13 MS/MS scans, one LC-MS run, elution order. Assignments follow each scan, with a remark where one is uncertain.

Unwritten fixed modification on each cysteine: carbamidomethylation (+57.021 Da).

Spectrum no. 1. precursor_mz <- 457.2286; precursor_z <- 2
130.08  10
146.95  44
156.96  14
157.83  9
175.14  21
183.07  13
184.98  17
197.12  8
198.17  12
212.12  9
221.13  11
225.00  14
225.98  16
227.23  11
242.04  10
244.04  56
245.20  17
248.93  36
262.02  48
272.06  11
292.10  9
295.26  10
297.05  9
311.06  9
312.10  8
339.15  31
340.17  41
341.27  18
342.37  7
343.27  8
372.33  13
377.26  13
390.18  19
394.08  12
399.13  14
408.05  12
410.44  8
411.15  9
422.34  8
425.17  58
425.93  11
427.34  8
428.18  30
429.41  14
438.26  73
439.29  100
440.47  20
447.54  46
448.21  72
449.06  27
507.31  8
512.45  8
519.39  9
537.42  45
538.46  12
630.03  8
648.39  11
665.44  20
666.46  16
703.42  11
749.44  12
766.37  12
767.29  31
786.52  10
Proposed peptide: M[+15.9949]TQFKDK
Confidence in the match: 0.99
Alternatives: none
Mods: oxidation on M1 | Molecular formula: C39H64N10O13S | Calculated monoisotopic mass: 912.4375 Da | Explained intensity: 28% | Source protein: Tryptophan--tRNA ligase (trpS, P67589)
Assigned peaks: precursor-H2O^2 (448.21); y2 (262.02); y4 (537.42); y1 (146.95); b2 (248.93); b6 (767.29); y5 (665.44); y3 (390.18); b3 (377.26); y4 isotope (538.46); y6 (766.37); a2 (221.13); y1-NH3 (130.08)

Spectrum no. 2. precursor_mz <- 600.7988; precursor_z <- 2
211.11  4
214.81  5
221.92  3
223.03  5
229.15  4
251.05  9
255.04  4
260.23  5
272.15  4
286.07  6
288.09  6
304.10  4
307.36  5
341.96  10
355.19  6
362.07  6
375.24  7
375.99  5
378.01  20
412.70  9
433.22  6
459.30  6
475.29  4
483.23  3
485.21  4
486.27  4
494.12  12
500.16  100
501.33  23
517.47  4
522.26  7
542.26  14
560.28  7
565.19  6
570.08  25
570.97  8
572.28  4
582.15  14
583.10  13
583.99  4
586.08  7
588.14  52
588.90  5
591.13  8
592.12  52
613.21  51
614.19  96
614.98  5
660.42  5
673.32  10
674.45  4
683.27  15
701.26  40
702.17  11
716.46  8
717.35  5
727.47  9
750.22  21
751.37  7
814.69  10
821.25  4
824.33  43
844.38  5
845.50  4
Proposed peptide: ESYAHLPMPR
Confidence in the match: 0.99
Alternatives: none
Mods: none | Molecular formula: C53H81N15O15S | Calculated monoisotopic mass: 1199.5757 Da | Explained intensity: 49% | Source protein: Metalloprotease TldD (tldD, P0AGG8)
Assigned peaks: y4 (500.16); b5 (588.14); precursor-H2O^2 (592.12); y5 (613.21); b6 (701.26); b5-H2O (570.08); y4 isotope (501.33); y6 (750.22); b6-H2O (683.27); b6 isotope (702.17); b5-H2O isotope (570.97); y6 isotope (751.37); b3-H2O (362.07); y2 (272.15); y2-NH3 (255.04); y4-NH3 (483.23)

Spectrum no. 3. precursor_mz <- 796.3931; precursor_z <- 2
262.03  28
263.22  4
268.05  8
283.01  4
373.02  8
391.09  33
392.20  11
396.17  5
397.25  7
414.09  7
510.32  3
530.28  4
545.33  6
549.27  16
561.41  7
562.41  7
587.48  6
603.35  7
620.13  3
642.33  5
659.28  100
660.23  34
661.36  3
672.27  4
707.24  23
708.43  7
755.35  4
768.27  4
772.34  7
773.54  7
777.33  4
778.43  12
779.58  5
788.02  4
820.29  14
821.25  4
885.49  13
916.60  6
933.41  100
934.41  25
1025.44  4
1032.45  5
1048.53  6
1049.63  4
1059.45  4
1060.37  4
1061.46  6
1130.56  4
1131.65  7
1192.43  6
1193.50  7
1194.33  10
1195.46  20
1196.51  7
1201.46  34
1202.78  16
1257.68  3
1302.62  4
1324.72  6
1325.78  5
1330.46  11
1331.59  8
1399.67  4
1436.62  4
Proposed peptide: [-17.0265]-QRYLDLISNDESR
Confidence in the match: 0.99
Alternatives: none
Mods: cyclisation to pyroglutamate on the N-terminus | Molecular formula: C67H106N20O25 | Calculated monoisotopic mass: 1590.7638 Da | Explained intensity: 68% | Source protein: Lysine--tRNA ligase (lysS, Q8XD57)
Assigned peaks: y8 (933.41); b5 (659.28); b10 (1201.46); b5 isotope (660.23); y3 (391.09); y2 (262.03); y8 isotope (934.41); y6 (707.24); y7 (820.29); b7 (885.49); y3 isotope (392.20); b11 (1330.46); b11 isotope (1331.59); y3-H2O (373.02); b2 (268.05); b3-NH3 (414.09); b6 (772.34); y6 isotope (708.43); y9 (1048.53); b5-NH3 (642.33); b12-H2O (1399.67); y7 isotope (821.25); a11 (1302.62); b6-NH3 (755.35); y9 isotope (1049.63); y5 (620.13)

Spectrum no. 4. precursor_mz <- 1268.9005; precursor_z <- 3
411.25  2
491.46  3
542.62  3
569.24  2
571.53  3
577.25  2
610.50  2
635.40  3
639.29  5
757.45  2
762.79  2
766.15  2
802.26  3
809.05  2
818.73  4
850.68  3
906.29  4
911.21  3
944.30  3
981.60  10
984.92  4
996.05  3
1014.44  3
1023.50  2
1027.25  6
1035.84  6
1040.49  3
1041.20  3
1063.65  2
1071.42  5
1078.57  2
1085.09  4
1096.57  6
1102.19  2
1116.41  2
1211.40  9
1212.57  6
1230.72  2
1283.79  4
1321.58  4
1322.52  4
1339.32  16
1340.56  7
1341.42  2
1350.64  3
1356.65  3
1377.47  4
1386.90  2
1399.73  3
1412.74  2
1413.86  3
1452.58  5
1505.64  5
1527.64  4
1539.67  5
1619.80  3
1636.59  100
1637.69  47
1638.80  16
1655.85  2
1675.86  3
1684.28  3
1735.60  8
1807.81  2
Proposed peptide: TLYYQNTRDGAEDAQDDLVPSIQDDGCESGACKI
Confidence in the match: 0.90
Alternatives: none
Mods: only the fixed ones | Molecular formula: C156H242N44O63S2 | Calculated monoisotopic mass: 3803.6527 Da | Explained intensity: 59% | Source protein: Ribonucleoside-diphosphate reductase 1 subunit alpha (nrdA, P00452)
Assigned peaks: y15 (1636.59); y15 isotope (1637.69); y12 (1339.32); y9 (981.60); y11 (1211.40); y16 (1735.60); y10 (1096.57); y14 (1539.67); y13 (1452.58); y8-H2O (906.29); b19^2 (1085.09); y12-NH3 (1322.52); b13 (1527.64); y12-H2O (1321.58); b8 (1040.49); y6 (635.40)

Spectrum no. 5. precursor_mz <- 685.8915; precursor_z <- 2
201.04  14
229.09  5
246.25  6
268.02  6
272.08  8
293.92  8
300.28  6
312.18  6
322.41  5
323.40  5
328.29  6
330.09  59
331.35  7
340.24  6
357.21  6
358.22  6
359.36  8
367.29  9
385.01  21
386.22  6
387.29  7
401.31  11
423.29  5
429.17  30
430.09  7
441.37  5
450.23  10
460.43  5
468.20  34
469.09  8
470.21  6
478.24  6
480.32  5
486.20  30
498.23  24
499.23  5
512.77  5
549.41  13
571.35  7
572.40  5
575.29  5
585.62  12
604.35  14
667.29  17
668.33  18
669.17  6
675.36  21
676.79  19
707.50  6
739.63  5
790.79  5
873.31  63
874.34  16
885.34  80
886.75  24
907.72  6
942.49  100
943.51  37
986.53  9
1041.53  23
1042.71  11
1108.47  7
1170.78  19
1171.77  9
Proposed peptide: TVEVGPLANMLVK
Confidence in the match: 0.99
Alternatives: none
Mods: none | Molecular formula: C61H107N15O18S | Calculated monoisotopic mass: 1369.7639 Da | Explained intensity: 58% | Source protein: Hydrogenase-2 large chain (hybC, P0ACE1)
Assigned peaks: y9 (942.49); y8 (885.34); b3 (330.09); y9 isotope (943.51); b5-H2O (468.20); b4 (429.17); b5 (486.20); y10 (1041.53); y6 (675.36); precursor-H2O^2 (676.79); y11 (1170.78); a7 (668.33); y5 (604.35); b2 (201.04); y10 isotope (1042.71); y11 isotope (1171.77); b5-H2O isotope (469.09); b4 isotope (430.09); b11-NH3 (1108.47); y2 (246.25); b3-H2O (312.18); y2-NH3 (229.09)

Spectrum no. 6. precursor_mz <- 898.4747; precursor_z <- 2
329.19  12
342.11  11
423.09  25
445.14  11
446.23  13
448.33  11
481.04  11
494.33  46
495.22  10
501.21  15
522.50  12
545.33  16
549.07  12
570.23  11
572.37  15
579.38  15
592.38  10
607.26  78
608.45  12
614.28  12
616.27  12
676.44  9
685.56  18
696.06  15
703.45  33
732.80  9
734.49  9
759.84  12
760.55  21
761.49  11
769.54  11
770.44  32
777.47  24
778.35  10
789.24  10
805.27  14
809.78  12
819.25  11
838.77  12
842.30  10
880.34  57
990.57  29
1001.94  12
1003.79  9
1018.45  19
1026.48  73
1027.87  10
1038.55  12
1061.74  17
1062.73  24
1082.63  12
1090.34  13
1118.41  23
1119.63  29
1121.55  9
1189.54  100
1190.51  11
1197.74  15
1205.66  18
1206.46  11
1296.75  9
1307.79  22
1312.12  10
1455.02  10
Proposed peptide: [-17.0265]-QVDPAIYPLIGTQGQGR
Confidence in the match: 0.90
Alternatives: none
Mods: cyclisation to pyroglutamate on the N-terminus | Molecular formula: C80H126N22O25 | Calculated monoisotopic mass: 1794.9264 Da | Explained intensity: 38% | Source protein: Fatty acid oxidation complex subunit alpha (fadJ, P77399)
Assigned peaks: y11 (1189.54); b6 (607.26); y10 (1026.48); b5 (494.33); y7 (703.45); b7 (770.44); b4 (423.09); y5 (545.33); a6 (579.38); b6 isotope (608.45); y3-H2O (342.11); y11 isotope (1190.51); b5 isotope (495.22)

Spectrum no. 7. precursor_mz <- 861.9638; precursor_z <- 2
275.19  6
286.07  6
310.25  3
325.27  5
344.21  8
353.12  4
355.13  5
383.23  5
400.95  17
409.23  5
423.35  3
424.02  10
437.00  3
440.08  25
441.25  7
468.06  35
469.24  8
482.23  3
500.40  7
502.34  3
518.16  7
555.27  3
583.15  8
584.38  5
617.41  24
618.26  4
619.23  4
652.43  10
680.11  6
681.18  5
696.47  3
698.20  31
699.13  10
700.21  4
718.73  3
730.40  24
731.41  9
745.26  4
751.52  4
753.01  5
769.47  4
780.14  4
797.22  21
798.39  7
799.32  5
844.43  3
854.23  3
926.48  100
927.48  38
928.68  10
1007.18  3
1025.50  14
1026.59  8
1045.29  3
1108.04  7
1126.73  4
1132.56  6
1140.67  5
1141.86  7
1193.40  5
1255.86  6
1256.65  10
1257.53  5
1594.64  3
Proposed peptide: [-17.0265]-QWGIDDVPVIVQDKK
Confidence in the match: 0.99
Alternatives: none
Mods: cyclisation to pyroglutamate on the N-terminus | Molecular formula: C79H123N19O24 | Calculated monoisotopic mass: 1721.8988 Da | Explained intensity: 65% | Source protein: Multicopper oxidase CueO (cueO, Q8X947)
Assigned peaks: y8 (926.48); y8 isotope (927.48); b4 (468.06); b6 (698.20); a4 (440.08); y5 (617.41); y6 (730.40); b7 (797.22); y9 (1025.50); b6 isotope (699.13); y6 isotope (731.41); b5 (583.15); y9 isotope (1026.59); b4 isotope (469.24); y4 (518.16); b7 isotope (798.39); b6-H2O (680.11); y2 (275.19); y10 (1140.67); b3 (355.13); y5 isotope (618.26); b7-NH3 (780.14); a5 (555.27)

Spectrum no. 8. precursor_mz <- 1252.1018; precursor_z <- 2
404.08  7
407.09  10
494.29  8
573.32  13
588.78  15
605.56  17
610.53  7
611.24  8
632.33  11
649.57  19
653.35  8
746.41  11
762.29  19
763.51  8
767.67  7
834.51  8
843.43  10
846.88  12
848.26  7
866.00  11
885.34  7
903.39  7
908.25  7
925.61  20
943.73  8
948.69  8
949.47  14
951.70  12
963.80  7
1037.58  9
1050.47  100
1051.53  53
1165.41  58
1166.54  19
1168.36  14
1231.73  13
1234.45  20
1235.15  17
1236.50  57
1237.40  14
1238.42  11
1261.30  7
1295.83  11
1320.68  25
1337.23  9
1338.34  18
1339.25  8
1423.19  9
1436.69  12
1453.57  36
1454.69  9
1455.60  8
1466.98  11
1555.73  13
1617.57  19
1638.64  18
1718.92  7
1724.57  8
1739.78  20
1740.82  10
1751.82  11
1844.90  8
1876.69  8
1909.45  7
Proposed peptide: IVM[+15.9949]MSSVTGDMVADPGETAYALTK
Confidence in the match: 0.45
Alternatives: IVMM[+15.9949]SSVTGDMVADPGETAYALTK (0.40)
The peaks do not settle the modification site.
Source protein: Oxidoreductase UcpA (ucpA, Q8XBJ4)
Assigned peaks (first sequence): y10 (1050.47); y11 (1165.41); y12 (1236.50); y10 isotope (1051.53); b14 (1453.57); y17 (1739.78); y11 isotope (1166.54); y16 (1638.64); y12 isotope (1237.40); b11 (1168.36); y17 isotope (1740.82); b14 isotope (1454.69); b8-NH3 (848.26)

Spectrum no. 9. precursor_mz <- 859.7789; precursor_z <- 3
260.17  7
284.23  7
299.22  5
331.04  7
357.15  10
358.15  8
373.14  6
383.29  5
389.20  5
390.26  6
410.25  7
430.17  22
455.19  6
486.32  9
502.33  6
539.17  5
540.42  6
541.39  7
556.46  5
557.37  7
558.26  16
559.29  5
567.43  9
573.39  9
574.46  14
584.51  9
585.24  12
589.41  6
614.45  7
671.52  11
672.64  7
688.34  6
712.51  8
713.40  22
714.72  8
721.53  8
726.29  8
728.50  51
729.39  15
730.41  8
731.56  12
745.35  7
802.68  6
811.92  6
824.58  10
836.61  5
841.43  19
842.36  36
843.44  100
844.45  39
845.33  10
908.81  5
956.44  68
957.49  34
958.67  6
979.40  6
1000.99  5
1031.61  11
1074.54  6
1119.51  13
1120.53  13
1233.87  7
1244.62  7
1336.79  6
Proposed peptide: LGLNSEEQKEDTNYLDGIQGLLK
Confidence in the match: 0.99
Alternatives: none
Mods: none | Molecular formula: C111H181N29O41 | Calculated monoisotopic mass: 2576.2970 Da | Explained intensity: 49% | Source protein: Uncharacterized protein YjjA (yjjA, P18390)
Assigned peaks: y8 (843.44); y9 (956.44); y7 (728.50); y8 isotope (844.45); y9 isotope (957.49); y4 (430.17); y5 (558.26); y7 isotope (729.39); y10 (1119.51); y6 (671.52); b7-NH3 (726.29); y2 (260.17); b3 (284.23); b19^2 (1074.54); y3 (373.14); y5 isotope (559.29)

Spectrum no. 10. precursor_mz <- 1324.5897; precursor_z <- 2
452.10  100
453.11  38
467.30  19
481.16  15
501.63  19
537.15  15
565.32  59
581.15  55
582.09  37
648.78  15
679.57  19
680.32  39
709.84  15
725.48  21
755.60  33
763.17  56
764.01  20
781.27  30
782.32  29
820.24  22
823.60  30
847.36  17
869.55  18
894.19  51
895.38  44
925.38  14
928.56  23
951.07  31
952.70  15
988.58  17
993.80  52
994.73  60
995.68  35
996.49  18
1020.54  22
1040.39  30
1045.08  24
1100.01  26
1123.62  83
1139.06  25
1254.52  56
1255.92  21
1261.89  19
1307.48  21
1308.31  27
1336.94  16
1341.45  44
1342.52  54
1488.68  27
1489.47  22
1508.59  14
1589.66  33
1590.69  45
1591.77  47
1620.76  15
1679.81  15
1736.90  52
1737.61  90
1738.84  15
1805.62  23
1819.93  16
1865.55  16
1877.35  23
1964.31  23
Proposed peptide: [-17.0265]-QPQDIDTMFTFSMEGNNQPTAHR
Confidence in the match: 0.99
Alternatives: none
Mods: cyclisation to pyroglutamate on the N-terminus | Molecular formula: C112H166N32O39S2 | Calculated monoisotopic mass: 2647.1431 Da | Explained intensity: 47% | Source protein: NADH-quinone oxidoreductase subunit G (nuoG, Q8XCX2)
Assigned peaks: b4 (452.10); y10 (1123.62); y9 (994.73); b5 (565.32); b7-H2O (763.17); y11 (1254.52); y5 (581.15); y15 (1736.90); b8-H2O (894.19); y12 (1341.45); b6 (680.32); b4 isotope (453.11); y9 isotope (995.68); y14 (1589.66); b7 (781.27); y7 (823.60); y13 (1488.68); b11 (1307.48); b7-H2O isotope (764.01); y4-NH3 (467.30); a5 (537.15); y16-H2O^2 (925.38); b13-NH3 (1508.59)

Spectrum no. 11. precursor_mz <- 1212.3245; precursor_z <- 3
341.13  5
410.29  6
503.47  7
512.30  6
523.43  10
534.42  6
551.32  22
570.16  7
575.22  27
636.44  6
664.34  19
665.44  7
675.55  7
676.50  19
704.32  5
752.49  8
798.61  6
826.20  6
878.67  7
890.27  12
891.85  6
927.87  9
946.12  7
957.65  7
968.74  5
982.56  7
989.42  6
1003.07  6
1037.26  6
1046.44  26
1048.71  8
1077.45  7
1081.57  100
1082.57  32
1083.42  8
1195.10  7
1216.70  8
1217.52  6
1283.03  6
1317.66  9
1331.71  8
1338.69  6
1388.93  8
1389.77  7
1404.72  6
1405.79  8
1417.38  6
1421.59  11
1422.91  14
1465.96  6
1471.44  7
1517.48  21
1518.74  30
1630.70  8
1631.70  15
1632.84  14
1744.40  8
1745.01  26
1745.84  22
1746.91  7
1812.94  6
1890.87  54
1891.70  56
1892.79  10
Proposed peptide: ITLQNGKLNVPENPIIPYIEGDGIGVDVTPAM[+15.9949]LK
Confidence in the match: 0.99
Alternatives: none
Mods: oxidation on M32 | Molecular formula: C163H268N40O51S | Calculated monoisotopic mass: 3633.9328 Da | Explained intensity: 61% | Source protein: Isocitrate dehydrogenase [NADP] (icd, P08200)
Assigned peaks: b10 (1081.57); y18 isotope (1891.70); y18 (1890.87); b10 isotope (1082.57); b14 (1518.74); y5 (575.22); b33^2 or b16 (1745.01); y10 (1046.44); y15 (1517.48); y6 (676.50); b15 (1631.70); b15 isotope (1632.84); y8 (890.27); b13 (1421.59); y16 (1630.70); y13 (1331.71); y12 (1216.70); b5 (570.16); y18^2 (946.12); b9 (982.56); y12 isotope (1217.52); b13-NH3 (1404.72); y9 (989.42)

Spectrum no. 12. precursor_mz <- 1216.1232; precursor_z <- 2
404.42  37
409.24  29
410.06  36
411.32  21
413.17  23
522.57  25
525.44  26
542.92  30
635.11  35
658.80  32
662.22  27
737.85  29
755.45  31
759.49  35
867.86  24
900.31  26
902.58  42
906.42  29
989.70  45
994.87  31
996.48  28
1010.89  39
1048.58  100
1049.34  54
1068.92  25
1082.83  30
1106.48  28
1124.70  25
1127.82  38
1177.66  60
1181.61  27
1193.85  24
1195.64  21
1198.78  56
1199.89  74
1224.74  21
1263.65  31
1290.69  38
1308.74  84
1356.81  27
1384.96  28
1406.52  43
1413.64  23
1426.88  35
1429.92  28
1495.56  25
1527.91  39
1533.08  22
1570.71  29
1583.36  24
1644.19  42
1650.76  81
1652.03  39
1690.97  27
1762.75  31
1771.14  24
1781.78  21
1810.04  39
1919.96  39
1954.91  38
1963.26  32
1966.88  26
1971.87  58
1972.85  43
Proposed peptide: ILELLAQNDIMEEQEAMALTR
Confidence in the match: 0.90
Alternatives: none
Mods: none | Molecular formula: C103H175N27O36S2 | Calculated monoisotopic mass: 2430.2134 Da | Explained intensity: 21% | Source protein: Bifunctional glutamine synthetase adenylyltransferase/adenylyl-removing enzyme (glnE, Q8XBM3)
Assigned peaks: y9 (1048.58); y11 (1308.74); y14 (1650.76); y10 (1177.66); b17 (1971.87); b17 isotope (1972.85); y17 (1963.26); y6 (662.22)

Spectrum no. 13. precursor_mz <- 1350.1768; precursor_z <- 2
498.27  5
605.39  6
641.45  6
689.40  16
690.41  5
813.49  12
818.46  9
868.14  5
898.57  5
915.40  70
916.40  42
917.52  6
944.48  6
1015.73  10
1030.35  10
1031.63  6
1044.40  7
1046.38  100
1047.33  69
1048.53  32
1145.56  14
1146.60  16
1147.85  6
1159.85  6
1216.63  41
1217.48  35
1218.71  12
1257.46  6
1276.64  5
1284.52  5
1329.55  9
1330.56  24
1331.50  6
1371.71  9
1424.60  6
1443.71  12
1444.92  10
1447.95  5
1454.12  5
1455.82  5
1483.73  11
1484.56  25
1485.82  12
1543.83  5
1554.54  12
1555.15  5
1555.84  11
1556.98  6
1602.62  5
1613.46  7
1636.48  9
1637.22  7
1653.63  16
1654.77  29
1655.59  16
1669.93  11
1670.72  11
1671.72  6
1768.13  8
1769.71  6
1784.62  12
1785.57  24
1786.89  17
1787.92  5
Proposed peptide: DLLCDPQTSGGLLLAVMPEAENEVK
Confidence in the match: 0.90
Alternatives: none
Mods: only the fixed ones | Molecular formula: C115H191N29O41S2 | Calculated monoisotopic mass: 2698.3194 Da | Explained intensity: 55% | Source protein: Selenide, water dikinase (selD, P66794)
Assigned peaks: y9 (1046.38); y8 (915.40); y9 isotope (1047.33); y8 isotope (916.40); y11 (1216.63); y11 isotope (1217.48); b16 (1653.63); y6 (689.40); y10 (1145.56); b15 (1554.54); b17 (1784.62); y14 (1555.84); b14 (1483.73); y16 (1669.93); b9 (1030.35); y12 (1329.55); y7 (818.46); b12 (1257.46); y14 isotope (1556.98); y13-H2O (1424.60); y6 isotope (690.41); a14 (1455.82)

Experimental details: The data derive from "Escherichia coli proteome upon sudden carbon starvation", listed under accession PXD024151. Taxonomy: Escherichia coli. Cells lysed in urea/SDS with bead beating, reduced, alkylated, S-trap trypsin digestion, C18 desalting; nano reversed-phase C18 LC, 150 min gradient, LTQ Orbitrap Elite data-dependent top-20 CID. Peptides were produced with trypsin as the protease. Recorded with CID fragmentation (instrument: LTQ Orbitrap Elite). Fragments were measured at unit resolution, so match them within 0.5 m/z.